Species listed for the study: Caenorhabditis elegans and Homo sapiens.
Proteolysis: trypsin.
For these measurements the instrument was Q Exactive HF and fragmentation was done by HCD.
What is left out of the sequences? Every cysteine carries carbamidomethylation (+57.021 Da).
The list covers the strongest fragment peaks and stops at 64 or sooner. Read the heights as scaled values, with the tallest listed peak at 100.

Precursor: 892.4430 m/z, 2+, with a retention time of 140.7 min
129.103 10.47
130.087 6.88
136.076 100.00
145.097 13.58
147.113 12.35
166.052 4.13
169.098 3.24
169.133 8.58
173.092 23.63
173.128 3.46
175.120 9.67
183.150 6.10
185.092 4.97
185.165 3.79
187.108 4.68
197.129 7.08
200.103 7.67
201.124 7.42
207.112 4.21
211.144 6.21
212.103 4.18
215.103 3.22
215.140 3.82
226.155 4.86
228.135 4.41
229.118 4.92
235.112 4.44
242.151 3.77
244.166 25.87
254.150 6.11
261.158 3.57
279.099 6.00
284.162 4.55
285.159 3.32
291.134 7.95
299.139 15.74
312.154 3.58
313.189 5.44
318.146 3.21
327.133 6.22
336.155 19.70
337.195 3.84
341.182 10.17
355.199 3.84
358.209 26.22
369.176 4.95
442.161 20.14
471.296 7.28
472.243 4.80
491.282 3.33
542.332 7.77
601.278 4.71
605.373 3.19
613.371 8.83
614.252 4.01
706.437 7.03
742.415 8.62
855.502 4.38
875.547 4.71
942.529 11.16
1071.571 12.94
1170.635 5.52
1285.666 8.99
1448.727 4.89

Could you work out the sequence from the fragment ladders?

The 2+ precursor at m/z 892.4430 corresponds to a neutral mass of 1782.871 Da.

y ions, from the C-terminus, starting at water plus a proton (19.018):
y1 147.113: +128.095 = K
y2 244.166: +97.053 = P
y3 358.209: +114.043 = N
y4 471.296: +113.087 = L/I
y5 542.332: +71.036 = A
y6 613.371: +71.039 = A
y7 742.415: +129.044 = E
y8 855.502: +113.087 = L/I
y9 942.529: +87.027 = S
y10 1071.571: +129.042 = E
y11 1170.635: +99.064 = V
y12 1285.666: +115.031 = D
y13 1448.727: +163.061 = Y
Mass difference, last y ion to MH+: 335.15 = an unassigned stretch

Starting from a proton (1.007), the b series reads from the N-terminus:
b2 173.092: +172.085 = possibly A + T
b3 336.155: +163.063 = Y
b5 614.252: +278.097 = possibly D + Y, or F + M

Result: [gap 172.085]YYDVESLEAALNPK, incomplete where a mass is shown. L = Leu or Ile.

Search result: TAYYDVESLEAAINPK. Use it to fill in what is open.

TA accounts for the 172.085 gap (calc. 172.085).
Peptide mass: 1782.868 Da (calculated).

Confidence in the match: 99%
Ions assigned: 129.103 y1-H2O | 130.087 y1-NH3 | 136.076 immonium Y | 145.097 a2 | 147.113 y1 | 173.092 b2 | 173.128 int SL-CO | 187.108 int DV-CO | 201.124 int SL | 212.103 int NP | 215.103 int DV | 226.155 y2-H2O | 228.135 int IN | 229.118 int VE | 244.166 y2 | 279.099 int YD | 299.139 int YY-CO | 318.146 b3-H2O | 327.133 int YY | 336.155 b3 | 341.182 y3-NH3 | 358.209 y3 | 442.161 int YYD | 471.296 y4 | 542.332 y5 | 613.371 y6 | 614.252 b5 | 742.415 y7 | 855.502 y8 | 942.529 y9 | 1071.571 y10 | 1170.635 y11 | 1285.666 y12 | 1448.727 y13